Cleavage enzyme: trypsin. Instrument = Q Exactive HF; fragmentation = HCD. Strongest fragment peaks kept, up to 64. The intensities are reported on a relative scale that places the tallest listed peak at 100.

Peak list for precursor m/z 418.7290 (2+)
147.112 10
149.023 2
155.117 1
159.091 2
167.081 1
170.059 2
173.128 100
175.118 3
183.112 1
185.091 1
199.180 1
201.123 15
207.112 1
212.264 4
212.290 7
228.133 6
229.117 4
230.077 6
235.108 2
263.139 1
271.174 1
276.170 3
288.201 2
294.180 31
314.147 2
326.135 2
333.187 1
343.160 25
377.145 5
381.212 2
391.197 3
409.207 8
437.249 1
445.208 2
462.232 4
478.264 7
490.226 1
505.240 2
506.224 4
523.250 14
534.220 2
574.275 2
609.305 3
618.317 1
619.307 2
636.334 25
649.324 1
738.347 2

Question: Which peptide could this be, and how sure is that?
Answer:
1. SIINDFK (prob. 99%)

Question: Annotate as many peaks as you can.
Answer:
147.112  y(1)
173.128  a(2)
183.112  b(2)-H2O
201.123  b(2)
228.133  int IN
230.077  int ND
276.170  y(2)-H2O
294.180  y(2)
343.160  int IND
377.145  int NDF
391.197  y(3)-H2O
409.207  y(3)
490.226  int INDF
505.240  y(4)-H2O
506.224  y(4)-NH3
523.250  y(4)
618.317  y(5)-H2O
619.307  y(5)-NH3
636.334  y(5)

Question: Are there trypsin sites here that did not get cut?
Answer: It has none.